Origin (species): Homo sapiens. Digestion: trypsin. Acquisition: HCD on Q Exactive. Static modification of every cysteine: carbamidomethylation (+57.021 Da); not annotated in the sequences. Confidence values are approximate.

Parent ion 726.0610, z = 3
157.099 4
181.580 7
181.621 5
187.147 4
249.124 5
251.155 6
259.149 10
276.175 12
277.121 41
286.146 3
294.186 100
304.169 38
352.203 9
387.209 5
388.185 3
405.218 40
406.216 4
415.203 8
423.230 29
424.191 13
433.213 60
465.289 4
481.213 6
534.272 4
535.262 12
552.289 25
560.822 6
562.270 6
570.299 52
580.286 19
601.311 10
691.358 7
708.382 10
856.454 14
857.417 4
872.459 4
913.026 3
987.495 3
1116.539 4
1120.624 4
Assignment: TIHLPEQLKEDGTLPTNNR - 90%
PTMs: none; Matched intensity: 6%; Bonds covered: 6 of 18; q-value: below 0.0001; From protein: Testis-expressed protein 10 (TEX10, Q9NXF1); Residues: 37-55; Taxon: Homo sapiens; Measured neutral mass: 2175.161 Da
Peak identities: {"187.147": "a2", "352.203": "b3", "465.289": "b4", "601.311": "y5", "872.459": "y8", "987.495": "y9", "1116.539": "y10"}